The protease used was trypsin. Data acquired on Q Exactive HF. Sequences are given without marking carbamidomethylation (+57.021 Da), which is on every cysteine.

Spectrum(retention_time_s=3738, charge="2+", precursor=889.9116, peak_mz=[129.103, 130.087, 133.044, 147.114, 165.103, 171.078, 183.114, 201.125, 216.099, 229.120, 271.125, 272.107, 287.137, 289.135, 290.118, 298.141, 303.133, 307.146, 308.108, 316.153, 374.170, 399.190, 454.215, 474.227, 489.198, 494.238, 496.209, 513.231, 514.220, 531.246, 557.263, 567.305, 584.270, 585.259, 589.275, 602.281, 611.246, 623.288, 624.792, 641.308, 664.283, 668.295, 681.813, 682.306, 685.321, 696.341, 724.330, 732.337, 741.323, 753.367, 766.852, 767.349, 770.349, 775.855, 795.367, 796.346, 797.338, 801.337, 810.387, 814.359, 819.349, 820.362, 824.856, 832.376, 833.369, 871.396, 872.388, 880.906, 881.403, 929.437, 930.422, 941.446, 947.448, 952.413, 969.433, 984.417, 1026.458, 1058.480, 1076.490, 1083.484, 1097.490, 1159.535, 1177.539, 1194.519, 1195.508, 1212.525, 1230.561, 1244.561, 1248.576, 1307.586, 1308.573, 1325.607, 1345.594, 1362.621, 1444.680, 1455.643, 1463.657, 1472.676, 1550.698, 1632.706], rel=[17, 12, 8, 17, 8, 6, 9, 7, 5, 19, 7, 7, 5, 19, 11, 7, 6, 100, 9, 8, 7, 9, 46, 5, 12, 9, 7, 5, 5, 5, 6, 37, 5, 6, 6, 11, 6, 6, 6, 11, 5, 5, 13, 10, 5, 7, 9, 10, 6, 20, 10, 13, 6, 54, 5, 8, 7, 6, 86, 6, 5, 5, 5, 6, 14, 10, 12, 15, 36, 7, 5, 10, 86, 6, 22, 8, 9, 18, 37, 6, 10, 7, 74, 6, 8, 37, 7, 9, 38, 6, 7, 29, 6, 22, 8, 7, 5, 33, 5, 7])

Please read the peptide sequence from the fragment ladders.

The precursor, m/z 889.9116 with charge state 2+, has neutral mass 1777.809 Da.

Reading from the C-terminal end, the y series starts at water plus a proton (19.018):
y1 147.114: +128.096 = K
y2 307.146: +160.032 = C(+57.02)
y3 454.215: +147.069 = F
y4 567.305: +113.090 = L/I
y5 696.341: +129.036 = E
y6 753.367: +57.026 = G
y7 810.387: +57.020 = G
y8 947.448: +137.061 = H
y9 1076.490: +129.042 = E
y10 1177.539: +101.049 = T
y11 1248.576: +71.037 = A
y12 1362.621: +114.045 = N
y13 1463.657: +101.036 = T
y14 1550.698: +87.041 = S
Step from the last y ion to MH+: 228.12 = a gap, perhaps D + L/I, or E + V

For the b series, read from the N-terminus and start from a proton (1.007):
b2 229.120: +228.113 = a gap, perhaps D + L/I, or E + V, or M + P
b3 316.153: +87.033 = S
b5 531.246: +215.093 = a gap, perhaps N + T, or Q + S
b6 602.281: +71.035 = A
b8 832.376: +230.095 = a gap, perhaps E + T, or M + V
b9 969.433: +137.057 = H
b10 1026.458: +57.025 = G
b11 1083.484: +57.026 = G
b12 1212.525: +129.041 = E
b13 1325.607: +113.082 = L/I
b14 1472.676: +147.069 = F
b15 1632.706: +160.030 = C(+57.02)
Remainder from the last b ion to MH+ minus water: 128.10 = K

From these steps alone: (228.113 Da)STNATEHGGELFCK. L is written for L/I.

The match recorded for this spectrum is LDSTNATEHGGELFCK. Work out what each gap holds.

LD accounts for the 228.113 gap (calc. 228.111).
Peptide mass: 1777.794 Da (calculated).

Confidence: 0.99
Annotation:
129.103 → y1-H2O
130.087 → y1-NH3
133.044 → immonium C(cam)
147.114 → y1
201.125 → a2
216.099 → TN internal
229.120 → b2
287.137 → TNA internal
289.135 → y2-H2O
290.118 → y2-NH3
298.141 → b3-H2O
303.133 → STN internal
307.146 → y2
308.108 → FC internal
316.153 → b3
374.170 → STNA internal
399.190 → b4-H2O
454.215 → y3
474.227 → y8 2+
513.231 → b5-H2O
514.220 → b5-NH3
531.246 → b5
567.305 → y4
584.270 → b6-H2O
585.259 → b6-NH3
589.275 → y10 2+
602.281 → b6
624.792 → y11 2+
681.813 → y12 2+
685.321 → b7-H2O
696.341 → y5
732.337 → y13 2+
753.367 → y6
766.852 → y14-H2O 2+
767.349 → y14-H2O 2+ isotope
775.855 → y14 2+
810.387 → y7
814.359 → b8-H2O
824.856 → y15-NH3 2+
832.376 → b8
833.369 → y15 2+
880.906 → parent-H2O 2+
881.403 → parent-NH3 2+
929.437 → y8-H2O
930.422 → y8-NH3
947.448 → y8
952.413 → b9-NH3
969.433 → b9
1026.458 → b10
1058.480 → y9-H2O
1076.490 → y9
1083.484 → b11
1159.535 → y10-H2O
1177.539 → y10
1194.519 → b12-H2O
1212.525 → b12
1230.561 → y11-H2O
1248.576 → y11
1307.586 → b13-H2O
1308.573 → b13-NH3
1325.607 → b13
1345.594 → y12-NH3
1362.621 → y12
1444.680 → a14
1455.643 → b14-NH3
1463.657 → y13
1472.676 → b14
1550.698 → y14
1632.706 → b15